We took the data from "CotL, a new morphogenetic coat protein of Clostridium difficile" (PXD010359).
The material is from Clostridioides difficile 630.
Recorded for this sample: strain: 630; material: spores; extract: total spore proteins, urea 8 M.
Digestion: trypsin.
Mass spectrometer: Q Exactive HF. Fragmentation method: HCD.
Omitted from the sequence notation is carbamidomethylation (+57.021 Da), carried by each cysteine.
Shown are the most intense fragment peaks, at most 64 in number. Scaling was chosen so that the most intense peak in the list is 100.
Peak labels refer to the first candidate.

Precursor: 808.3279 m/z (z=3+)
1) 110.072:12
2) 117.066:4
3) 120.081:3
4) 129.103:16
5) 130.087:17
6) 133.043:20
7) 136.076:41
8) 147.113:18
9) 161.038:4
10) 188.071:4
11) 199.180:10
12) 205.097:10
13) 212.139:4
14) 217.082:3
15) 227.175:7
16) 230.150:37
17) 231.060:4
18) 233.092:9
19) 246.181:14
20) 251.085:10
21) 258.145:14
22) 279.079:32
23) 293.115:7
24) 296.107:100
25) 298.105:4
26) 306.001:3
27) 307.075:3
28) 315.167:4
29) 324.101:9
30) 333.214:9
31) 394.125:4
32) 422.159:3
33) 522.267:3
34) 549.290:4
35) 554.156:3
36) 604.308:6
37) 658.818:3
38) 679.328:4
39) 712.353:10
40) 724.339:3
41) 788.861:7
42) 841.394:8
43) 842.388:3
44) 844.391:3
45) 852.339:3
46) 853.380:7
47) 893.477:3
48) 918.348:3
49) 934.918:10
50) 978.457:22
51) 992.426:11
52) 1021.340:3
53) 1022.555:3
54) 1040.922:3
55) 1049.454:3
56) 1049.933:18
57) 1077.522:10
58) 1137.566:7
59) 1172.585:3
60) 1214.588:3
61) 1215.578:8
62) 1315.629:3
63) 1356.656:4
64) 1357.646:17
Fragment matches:
147.11	y1 +K
246.18	y2 +V
333.21	y3 +S
549.29	y5 +SE
712.35	y6 +Y
841.39	y7 +E
978.46	y8 +H
1077.52	y9 +V
1214.59	y10 +H
1315.63	y11 +T
324.10	b2 +CY
554.16	b4 +N(deam)D
129.10	y1-18
130.09	y1-17
1040.92	y17-17^2
133.04	a1
296.11	a2
217.08	internal-SE
231.06	internal-N(deam)D
293.12	internal-YE
394.13	internal-YN(deam)D
422.16	internal-YEE
110.07	immonium H
136.08	immonium Y
Top hit: CYN(deam)DYEEMTHVHEYSESVK as its M+2 isotope (good, 90%)
PTMs: deamidation on N3; Explained intensity: 53%; Source protein: YmaF family (CD630_36200, Q181M3); Position in protein: 13-31